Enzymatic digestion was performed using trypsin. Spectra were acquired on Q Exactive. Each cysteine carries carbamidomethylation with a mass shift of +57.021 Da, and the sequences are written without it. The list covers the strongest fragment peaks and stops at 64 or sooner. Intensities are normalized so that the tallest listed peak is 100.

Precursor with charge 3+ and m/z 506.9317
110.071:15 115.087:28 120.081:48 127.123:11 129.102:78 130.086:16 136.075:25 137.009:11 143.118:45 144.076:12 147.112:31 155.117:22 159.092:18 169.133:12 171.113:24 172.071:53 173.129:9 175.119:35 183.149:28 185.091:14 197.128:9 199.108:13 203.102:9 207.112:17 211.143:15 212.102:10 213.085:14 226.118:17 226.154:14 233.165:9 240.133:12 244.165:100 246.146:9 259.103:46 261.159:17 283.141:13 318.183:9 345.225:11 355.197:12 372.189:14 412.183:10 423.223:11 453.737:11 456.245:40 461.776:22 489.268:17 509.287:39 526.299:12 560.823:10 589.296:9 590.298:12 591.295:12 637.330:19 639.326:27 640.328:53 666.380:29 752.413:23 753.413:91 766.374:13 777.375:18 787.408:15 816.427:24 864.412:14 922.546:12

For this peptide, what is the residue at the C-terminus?
Lysine, i.e. K.

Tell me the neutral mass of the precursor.
(m/z − 1.00728) × 3 = 1517.773 Da.

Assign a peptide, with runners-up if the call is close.
VPSAPGQESPIPDPK - 99%

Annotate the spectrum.
- y1, 147.11
- y2, 244.17
- y4, 456.25
- y6, 666.38
- y7, 753.41
- b2, 197.13
- b4, 355.20
- b7, 637.33
- b8, 766.37
- y1-H2O, 129.10
- y1-NH3, 130.09
- y2-H2O, 226.15
- a2, 169.13
- internal APG, 226.12
- internal PGQ, 283.14
- internal PGQE, 412.18
- internal PIPD, 423.22

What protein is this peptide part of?
Microtubule associated protein 1A (MAP1A, F6VXP6, Macaca mulatta), residues 1997 to 2011; it is shared, with other genes numbering 1.

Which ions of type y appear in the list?
y1, y2, y4, y6 and y7.